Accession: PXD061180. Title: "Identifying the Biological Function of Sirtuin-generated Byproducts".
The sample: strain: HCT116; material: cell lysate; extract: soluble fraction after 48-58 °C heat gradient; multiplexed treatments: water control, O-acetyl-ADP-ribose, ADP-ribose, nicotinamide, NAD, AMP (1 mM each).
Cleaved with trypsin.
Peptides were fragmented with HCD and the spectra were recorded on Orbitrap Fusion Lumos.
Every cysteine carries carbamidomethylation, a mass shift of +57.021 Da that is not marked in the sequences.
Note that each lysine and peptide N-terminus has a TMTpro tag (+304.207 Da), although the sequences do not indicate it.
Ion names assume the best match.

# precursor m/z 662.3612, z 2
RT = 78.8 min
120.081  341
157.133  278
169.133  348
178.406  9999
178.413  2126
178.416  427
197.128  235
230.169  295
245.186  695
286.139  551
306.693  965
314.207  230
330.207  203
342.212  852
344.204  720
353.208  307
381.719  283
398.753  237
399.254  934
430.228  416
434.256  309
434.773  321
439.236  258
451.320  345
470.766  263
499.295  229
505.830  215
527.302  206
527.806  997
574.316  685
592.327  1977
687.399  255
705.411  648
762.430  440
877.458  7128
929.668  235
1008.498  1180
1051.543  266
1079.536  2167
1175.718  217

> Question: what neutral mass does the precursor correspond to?
First m/z − 1.00728, then × 2: 1322.708 Da.

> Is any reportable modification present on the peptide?
None.

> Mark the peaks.
245.19 [y2 +IL], 434.26 [b1 +E], 592.33 [b3 +GT], 705.41 [b4 +I], 762.43 [b5 +G], 877.46 [b6 +D], 1008.50 [b7 +M], 1079.54 [b8 +A], 574.32 [b3-18], 687.40 [b4-18], 1051.54 [a8], 286.14 [internal IGD]

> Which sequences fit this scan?
EGTIGDMAIL
Conf.: 0.99

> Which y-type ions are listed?
y2.